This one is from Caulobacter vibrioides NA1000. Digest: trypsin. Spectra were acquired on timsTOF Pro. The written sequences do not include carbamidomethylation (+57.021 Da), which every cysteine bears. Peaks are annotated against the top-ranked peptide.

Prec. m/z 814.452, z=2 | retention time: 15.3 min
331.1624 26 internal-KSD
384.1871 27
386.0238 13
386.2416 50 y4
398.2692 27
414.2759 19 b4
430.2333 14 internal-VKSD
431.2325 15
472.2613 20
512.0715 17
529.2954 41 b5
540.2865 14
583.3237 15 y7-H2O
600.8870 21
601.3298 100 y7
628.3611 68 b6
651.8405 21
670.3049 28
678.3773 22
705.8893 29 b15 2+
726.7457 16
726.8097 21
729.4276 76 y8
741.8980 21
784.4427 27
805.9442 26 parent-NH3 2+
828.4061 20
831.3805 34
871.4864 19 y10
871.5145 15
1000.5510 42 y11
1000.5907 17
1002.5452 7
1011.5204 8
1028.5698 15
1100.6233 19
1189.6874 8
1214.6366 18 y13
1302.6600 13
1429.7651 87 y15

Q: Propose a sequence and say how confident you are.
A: VVKSDVEAAKSGAPAAK (confidence 99%)